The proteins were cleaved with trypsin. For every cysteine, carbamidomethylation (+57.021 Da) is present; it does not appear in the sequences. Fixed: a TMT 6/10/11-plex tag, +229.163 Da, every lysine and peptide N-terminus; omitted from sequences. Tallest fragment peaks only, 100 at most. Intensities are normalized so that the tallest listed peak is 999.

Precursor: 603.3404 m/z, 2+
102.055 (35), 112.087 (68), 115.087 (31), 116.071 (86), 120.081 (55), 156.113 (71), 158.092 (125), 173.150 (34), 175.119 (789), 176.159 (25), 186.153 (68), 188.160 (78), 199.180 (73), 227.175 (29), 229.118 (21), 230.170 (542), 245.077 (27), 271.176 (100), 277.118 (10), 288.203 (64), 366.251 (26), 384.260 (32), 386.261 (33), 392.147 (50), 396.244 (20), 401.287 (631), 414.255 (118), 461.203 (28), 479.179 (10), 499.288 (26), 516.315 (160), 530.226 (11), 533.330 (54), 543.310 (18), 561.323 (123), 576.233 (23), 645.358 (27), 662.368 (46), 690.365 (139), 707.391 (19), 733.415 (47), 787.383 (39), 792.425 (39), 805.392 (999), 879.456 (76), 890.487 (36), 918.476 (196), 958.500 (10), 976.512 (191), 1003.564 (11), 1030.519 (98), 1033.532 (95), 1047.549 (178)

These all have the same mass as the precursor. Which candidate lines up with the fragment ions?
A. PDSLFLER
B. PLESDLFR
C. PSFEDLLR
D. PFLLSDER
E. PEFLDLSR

It is C, PSFEDLLR.

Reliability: 0.99
Fragment ions: 102.055 -> Imm-E, 112.087 -> Imm-R-NH3, 120.081 -> Imm-F, 158.092 -> y1-NH3, 175.119 -> y1, 199.180 -> int LL-CO, 227.175 -> int LL, 229.118 -> int DL, 230.170 -> whole tag, 245.077 -> int ED, 271.176 -> y2-NH3, 277.118 -> int FE, 288.203 -> y2, 384.260 -> y3-NH3, 386.261 -> a2, 392.147 -> int FED, 396.244 -> b2-H2O, 401.287 -> y3, 414.255 -> b2, 479.179 -> int SFED, 499.288 -> y4-NH3, 516.315 -> y4, 533.330 -> a3, 543.310 -> b3-H2O, 561.323 -> b3, 645.358 -> y5, 662.368 -> a4, 690.365 -> b4, 787.383 -> b5-H2O, 792.425 -> y6, 805.392 -> b5, 879.456 -> y7, 890.487 -> a6, 918.476 -> b6